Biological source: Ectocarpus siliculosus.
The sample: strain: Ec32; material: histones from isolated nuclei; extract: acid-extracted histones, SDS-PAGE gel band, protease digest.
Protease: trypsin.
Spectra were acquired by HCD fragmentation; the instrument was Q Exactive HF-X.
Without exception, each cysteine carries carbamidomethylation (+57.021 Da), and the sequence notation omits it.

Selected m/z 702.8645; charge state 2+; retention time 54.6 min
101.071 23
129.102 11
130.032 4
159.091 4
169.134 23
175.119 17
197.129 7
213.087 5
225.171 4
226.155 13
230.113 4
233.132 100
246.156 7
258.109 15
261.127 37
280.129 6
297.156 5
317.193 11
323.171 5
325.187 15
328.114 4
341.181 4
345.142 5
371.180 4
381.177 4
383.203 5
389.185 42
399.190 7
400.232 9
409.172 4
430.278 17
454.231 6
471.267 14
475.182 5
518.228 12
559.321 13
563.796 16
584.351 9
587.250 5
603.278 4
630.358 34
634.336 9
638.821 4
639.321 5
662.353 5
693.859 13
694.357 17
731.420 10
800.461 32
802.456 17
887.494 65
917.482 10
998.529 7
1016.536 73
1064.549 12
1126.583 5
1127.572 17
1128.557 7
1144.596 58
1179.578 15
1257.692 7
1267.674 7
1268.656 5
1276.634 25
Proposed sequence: KPDFDAFIAPQR (almost certain)
Formula: C65H97N17O18
Calculated mass: 1403.7197 Da
Error: -3.8 ppm
Intensity explained: 25%
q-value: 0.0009
Species: Ectocarpus siliculosus
Residues whose order the peaks leave open: P10-Q11
Peaks accounted for: [(175.119, "y1"), (400.232, "y3"), (471.267, "y4"), (584.351, "y5"), (731.420, "y6"), (802.456, "y7"), (917.482, "y8"), (1064.549, "y9"), (1179.578, "y10"), (1276.634, "y11"), (638.821, "y11++"), (226.155, "b2"), (341.181, "b3"), (603.278, "b5"), (383.203, "y3-NH3"), (323.171, "b3-H2O"), (693.859, "precursor-H2O++"), (694.357, "precursor-NH3++"), (297.156, "internal APQ"), (475.182, "internal PDFD"), (101.071, "immonium Q"), (639.321, "y11++ isotope")]
Another precursor seems to contribute: M(ox)LQESVAAELAAR [z=2] - y2 246.156, b2 261.127, y3 317.193, b3 389.185, y4 430.278, b4 518.228, y5 559.321, y6 630.358, y8 800.461, y9 887.494, y10 1016.536, y11 1144.596